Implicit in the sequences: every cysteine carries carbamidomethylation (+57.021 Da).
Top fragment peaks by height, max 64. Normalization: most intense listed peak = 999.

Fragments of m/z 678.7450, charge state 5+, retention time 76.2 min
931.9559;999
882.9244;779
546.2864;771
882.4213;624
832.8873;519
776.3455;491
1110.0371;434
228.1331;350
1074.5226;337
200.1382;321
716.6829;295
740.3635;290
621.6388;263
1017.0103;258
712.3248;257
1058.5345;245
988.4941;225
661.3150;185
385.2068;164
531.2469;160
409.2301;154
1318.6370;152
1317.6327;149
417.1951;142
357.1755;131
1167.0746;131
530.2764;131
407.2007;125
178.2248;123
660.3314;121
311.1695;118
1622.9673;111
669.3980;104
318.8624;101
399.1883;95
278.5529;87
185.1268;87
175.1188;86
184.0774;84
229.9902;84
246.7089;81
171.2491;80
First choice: LTDSIETALNLADGIVVLEFVDREDDHPHR
Confidence: 0.99
Modifications: none | Molecular formula: C147H233N41O51 | Precursor mass error: -0.4 ppm | Explained intensity: 82% | Backbone bonds with an ion: 16 of 29 | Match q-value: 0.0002 | Taxon: Mycolicibacterium smegmatis
Assigned peaks:
  175.1188 y1
  409.2301 y3
  546.2864 y4
  661.3150 y5
  776.3455 y6
  531.2469 y8 2+
  832.8873 y13 2+
  882.4213 y14 2+
  931.9559 y15 2+
  621.6388 y15 3+
  988.4941 y16 2+
  1017.0103 y17 2+
  1074.5226 y18 2+
  716.6829 y18 3+
  1110.0371 y19 2+
  740.3635 y19 3+
  417.1951 b4
  530.2764 b5
  1058.5345 b10
  399.1883 b4-H2O
  185.1268 int. AL
  200.1382 int. LN-CO
  228.1331 int. LN
  357.1755 int. LADG
  385.2068 int. DGIV
  882.9244 y14 2+ M+1

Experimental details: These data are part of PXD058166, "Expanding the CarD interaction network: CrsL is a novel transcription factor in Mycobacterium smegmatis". The sample comes from Mycolicibacterium smegmatis. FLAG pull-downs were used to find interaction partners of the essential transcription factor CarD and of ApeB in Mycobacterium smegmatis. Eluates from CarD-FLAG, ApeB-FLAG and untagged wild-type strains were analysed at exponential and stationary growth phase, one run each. The digest was prepared with trypsin. Fragmentation by HCD; spectra measured on Orbitrap Fusion Lumos.